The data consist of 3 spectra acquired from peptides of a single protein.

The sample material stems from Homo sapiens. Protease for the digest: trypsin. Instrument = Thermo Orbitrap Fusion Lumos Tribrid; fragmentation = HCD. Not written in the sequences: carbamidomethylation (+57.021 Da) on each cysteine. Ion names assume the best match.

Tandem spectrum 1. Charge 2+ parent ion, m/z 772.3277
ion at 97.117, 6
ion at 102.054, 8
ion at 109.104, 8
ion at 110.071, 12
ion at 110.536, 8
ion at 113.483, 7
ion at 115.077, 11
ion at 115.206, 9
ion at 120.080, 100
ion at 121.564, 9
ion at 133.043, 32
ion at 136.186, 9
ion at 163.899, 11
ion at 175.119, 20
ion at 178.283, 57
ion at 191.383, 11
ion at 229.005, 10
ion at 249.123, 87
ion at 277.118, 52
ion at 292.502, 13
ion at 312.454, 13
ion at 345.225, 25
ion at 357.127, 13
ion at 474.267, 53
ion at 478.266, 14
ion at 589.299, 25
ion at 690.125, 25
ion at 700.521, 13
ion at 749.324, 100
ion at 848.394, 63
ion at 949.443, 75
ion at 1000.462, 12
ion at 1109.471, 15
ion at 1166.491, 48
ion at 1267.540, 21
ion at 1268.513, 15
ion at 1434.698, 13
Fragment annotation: immonium F at 120.080; y6 at 749.324; a2 at 249.123; y8 at 949.443; y7 at 848.394; y4 at 474.267; b2 at 277.118; y10 at 1166.491; immonium C(cam) at 133.043; y3 at 345.225; y5 at 589.299; y11 at 1267.540; y1 at 175.119; y9 at 1109.471; immonium E at 102.054
Peptide matches:
1. FETGCTVCDEGLR (confidence 99%)

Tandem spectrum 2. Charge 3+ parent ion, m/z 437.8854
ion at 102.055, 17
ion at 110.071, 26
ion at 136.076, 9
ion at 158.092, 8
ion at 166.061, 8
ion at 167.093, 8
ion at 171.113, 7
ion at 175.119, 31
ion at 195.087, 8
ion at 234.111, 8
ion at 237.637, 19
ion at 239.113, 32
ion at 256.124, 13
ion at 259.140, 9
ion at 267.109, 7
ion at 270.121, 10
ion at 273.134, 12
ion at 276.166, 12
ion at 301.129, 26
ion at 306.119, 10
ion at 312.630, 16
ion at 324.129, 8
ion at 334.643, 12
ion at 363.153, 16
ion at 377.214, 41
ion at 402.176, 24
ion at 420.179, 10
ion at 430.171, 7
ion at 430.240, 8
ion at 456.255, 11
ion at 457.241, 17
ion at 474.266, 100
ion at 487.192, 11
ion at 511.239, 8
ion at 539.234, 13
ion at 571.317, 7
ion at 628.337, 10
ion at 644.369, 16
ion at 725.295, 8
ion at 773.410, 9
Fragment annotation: y4 at 474.266; y3 at 377.214; b2 at 239.113; y1 at 175.119; immonium H at 110.071; int. HY at 301.129; b3 at 402.176; y4++ at 237.637; immonium E at 102.055; y4-NH3 at 457.241; y6 at 644.369; b6++ at 363.153; b4 at 539.234; int. HY-CO at 273.134; b5++ at 334.643; y2 at 276.166; y4-H2O at 456.255; int. YHEG at 487.192; int. HEG-H2O at 306.119; b4++ at 270.121; immonium Y at 136.076; y2-NH3 at 259.140; y7 at 773.410; b6 at 725.295; a4 at 511.239; int. HEG at 324.129; y1-NH3 at 158.092; int. GL at 171.113; int. YHE at 430.171; int. HE at 267.109
Peptide matches:
1. THYHEGLPTTR (confidence 99%)

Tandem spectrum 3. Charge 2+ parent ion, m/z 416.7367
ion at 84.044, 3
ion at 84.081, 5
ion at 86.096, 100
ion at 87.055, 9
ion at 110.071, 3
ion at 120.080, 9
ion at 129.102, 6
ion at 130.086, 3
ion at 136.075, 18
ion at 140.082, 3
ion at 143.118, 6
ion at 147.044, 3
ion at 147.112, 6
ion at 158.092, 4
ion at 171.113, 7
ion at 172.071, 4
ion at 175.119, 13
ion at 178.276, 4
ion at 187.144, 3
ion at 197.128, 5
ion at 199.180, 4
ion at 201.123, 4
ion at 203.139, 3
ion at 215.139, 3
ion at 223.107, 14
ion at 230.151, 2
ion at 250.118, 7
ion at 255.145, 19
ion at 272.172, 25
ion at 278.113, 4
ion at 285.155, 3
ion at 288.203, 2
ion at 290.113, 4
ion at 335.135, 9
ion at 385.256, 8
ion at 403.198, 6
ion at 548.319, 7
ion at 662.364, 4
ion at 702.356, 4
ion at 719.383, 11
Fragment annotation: immonium L/I at 86.096; y2 at 272.172; y2-NH3 at 255.145; immonium Y at 136.075; y1 at 175.119; y6 at 719.383; immonium N at 87.055; int. GNY at 335.135; y3 at 385.256; int. NY-CO at 250.118; b2 at 171.113; y4 at 548.319; a2 at 143.118; y1-NH3 at 158.092; y5 at 662.364; y6-NH3 at 702.356; int. GN at 172.071; int. NY at 278.113; b3 at 285.155
Peptide matches:
1. LGNYIPR (confidence 99%)

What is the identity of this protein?
Procollagen-lysine,2-oxoglutarate 5-dioxygenase 1 (PLOD1, Q02809).

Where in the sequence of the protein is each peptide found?
LGNYIPR (253-259), FETGCTVCDEGLR (263-275), THYHEGLPTTR (705-715).

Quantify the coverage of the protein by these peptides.
The coverage comes to 31 of 727 residues, or 4%.